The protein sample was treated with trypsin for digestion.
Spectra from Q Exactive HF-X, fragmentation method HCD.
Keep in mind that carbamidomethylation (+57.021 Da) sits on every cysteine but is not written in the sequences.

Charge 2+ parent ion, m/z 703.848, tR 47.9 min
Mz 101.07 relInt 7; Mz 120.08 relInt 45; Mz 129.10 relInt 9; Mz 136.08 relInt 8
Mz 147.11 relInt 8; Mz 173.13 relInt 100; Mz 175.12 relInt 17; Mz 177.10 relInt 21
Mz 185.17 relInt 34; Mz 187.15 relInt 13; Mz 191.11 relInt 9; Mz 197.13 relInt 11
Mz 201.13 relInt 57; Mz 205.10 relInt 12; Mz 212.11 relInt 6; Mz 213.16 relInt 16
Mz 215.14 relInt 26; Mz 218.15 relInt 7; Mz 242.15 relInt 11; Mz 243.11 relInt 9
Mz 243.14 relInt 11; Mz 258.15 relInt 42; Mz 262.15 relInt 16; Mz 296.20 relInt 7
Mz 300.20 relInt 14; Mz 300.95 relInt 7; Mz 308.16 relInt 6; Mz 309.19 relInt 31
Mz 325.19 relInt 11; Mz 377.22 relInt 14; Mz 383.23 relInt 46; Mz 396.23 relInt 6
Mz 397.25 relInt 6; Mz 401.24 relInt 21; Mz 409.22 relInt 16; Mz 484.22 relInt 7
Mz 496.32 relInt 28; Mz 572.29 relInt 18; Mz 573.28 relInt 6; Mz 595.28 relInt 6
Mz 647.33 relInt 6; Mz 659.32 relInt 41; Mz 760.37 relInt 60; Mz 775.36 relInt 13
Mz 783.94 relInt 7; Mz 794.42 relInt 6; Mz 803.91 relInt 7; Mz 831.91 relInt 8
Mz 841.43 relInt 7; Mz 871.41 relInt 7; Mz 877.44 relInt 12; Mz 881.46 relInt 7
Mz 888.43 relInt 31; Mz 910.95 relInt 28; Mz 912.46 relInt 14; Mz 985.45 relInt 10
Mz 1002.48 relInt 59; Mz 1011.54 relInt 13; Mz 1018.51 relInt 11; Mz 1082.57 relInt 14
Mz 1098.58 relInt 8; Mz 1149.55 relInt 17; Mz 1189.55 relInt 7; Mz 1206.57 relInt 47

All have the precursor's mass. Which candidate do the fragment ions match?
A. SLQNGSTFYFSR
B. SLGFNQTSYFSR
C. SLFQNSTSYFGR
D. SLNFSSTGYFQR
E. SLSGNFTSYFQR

Answer: B (SLGFNQTSYFSR). b and y ions matched in the spectrum: 6 for A, 12 for B, 3 for C, 3 for D and 3 for E.

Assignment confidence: 99%
Identified fragments:
| m/z | ion |
|---|---|
| 101.07 | imm. Q |
| 120.08 | imm. F |
| 136.08 | imm. Y |
| 173.13 | a2 |
| 175.12 | y1 |
| 177.10 | int GF-CO |
| 201.13 | b2 |
| 205.10 | int GF |
| 243.11 | int NQ |
| 258.15 | b3 |
| 262.15 | y2 |
| 409.22 | y3 |
| 572.29 | y4 |
| 595.28 | y10-NH3 2+ |
| 659.32 | y5 |
| 760.37 | y6 |
| 871.41 | y7-NH3 |
| 888.43 | y7 |
| 985.45 | y8-NH3 |
| 1002.48 | y8 |
| 1149.55 | y9 |
| 1189.55 | y10-NH3 |
| 1206.57 | y10 |